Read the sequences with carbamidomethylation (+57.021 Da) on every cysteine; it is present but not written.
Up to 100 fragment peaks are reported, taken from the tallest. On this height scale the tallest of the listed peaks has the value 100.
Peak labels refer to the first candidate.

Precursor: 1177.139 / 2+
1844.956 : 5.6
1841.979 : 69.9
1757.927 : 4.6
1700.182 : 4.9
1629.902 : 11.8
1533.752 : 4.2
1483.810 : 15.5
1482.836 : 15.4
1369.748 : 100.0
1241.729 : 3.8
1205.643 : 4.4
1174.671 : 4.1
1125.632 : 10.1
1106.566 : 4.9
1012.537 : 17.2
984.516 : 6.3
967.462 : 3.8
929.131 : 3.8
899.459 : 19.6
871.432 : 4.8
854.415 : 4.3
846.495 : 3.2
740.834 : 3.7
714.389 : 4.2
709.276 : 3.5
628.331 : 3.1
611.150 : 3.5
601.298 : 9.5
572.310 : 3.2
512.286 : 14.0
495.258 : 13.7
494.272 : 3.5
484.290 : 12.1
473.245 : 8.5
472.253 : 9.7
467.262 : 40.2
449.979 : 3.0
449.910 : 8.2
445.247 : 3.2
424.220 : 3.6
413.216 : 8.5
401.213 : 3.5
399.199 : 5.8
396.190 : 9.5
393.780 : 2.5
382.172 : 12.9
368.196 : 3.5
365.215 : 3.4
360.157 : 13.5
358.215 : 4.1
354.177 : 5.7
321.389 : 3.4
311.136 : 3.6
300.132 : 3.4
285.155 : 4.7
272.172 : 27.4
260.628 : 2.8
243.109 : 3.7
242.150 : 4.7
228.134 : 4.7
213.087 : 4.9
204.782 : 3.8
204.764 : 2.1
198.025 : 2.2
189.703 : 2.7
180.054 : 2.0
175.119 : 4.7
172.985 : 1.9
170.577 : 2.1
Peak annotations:
175.12,y1
213.09,int(PD)
228.13,b3
242.15,int(QI)
243.11,int(AGN)
272.17,y2
285.16,b4
300.13,int(GAGN)
358.22,int(FLP)
360.16,int(PDF)
382.17,b5-NH3
399.20,b5
401.21,y3
472.25,y4
484.29,a6
494.27,b6-H2O
495.26,b6-NH3
512.29,b6
601.30,y5
628.33,y11-NH3++
854.42,b9-NH3
871.43,b9
899.46,y8
984.52,b10
1012.54,y9
1125.63,y10
1369.75,y12
1482.84,y13
1629.90,y14
1841.98,y16
Peptide call: VGAGNLPDFLPFLLGQIEAEPR (secure)
Elemental formula: C109H169N27O31
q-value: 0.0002
Observed mass: 2352.263 Da
Order not fixed by the main ion series: V1-A3, P7-D8, P11-F12, G15-I17

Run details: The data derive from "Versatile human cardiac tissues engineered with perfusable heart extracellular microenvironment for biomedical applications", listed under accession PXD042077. In terms of species, the sample is from Sus scrofa domesticus. Porcine hearts decellularized and processed to ECM hydrogel; bottom-up proteomics digestion; LC-MS/MS on Q Exactive HF. Protease: trypsin. The instrument was Q Exactive HF, and the fragmentation method was HCD.